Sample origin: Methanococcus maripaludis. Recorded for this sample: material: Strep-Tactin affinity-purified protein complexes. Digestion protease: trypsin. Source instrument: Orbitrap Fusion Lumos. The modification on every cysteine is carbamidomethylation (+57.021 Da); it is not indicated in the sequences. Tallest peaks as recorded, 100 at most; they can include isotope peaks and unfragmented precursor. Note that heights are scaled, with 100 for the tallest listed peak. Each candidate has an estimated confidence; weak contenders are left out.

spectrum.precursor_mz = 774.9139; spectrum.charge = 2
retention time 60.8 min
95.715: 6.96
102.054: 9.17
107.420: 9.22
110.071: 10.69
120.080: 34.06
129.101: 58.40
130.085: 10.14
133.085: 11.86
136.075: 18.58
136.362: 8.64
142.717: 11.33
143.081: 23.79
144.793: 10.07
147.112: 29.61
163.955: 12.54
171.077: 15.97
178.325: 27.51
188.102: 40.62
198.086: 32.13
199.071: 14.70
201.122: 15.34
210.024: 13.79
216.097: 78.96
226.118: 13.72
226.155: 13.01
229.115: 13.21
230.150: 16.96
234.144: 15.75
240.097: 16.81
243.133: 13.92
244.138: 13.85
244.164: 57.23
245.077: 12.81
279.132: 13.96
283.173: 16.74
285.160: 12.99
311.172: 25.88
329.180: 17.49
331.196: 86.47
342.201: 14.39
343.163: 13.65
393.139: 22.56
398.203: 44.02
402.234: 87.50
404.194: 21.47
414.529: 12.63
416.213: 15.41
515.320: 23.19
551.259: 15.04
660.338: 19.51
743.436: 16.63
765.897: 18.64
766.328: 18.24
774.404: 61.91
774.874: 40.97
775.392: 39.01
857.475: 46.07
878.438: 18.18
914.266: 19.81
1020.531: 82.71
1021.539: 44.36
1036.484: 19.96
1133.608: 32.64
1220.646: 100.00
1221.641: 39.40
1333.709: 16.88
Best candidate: NTLSIYNDIIAPSK
P(correct): 99%
Formula: C69H113N17O23
Theoretical neutral mass: 1547.8195 Da
Bond coverage: 10 of 13
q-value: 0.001
From protein: Putative transcriptional regulatory protein MMP0086 (MMP0086, Q6M132)
Protein positions: 52-65
Order not fixed by the main ion series: N1-T2, N7-I9
Fragment ions:
1220.646 → y11+
402.234 → y4+
331.196 → y3+
1020.531 → y9+
216.097 → b2+
129.101 → y1-H2O+
857.475 → y8+
1021.539 → y9+ isotope
398.203 → b4-H2O+
188.102 → a2+
1221.641 → y11+ isotope
1133.608 → y10+
198.086 → b2-H2O+
147.112 → y1+
311.172 → b3-H2O+
515.320 → y5+
393.139 → internal-YND
136.075 → imm. Y
329.180 → b3+
234.144 → y2+
416.213 → b4+
201.122 → internal-LS
199.071 → b2-NH3+
342.201 → internal-DII
343.163 → internal-NDI
229.115 → internal-DI
130.085 → y1-NH3+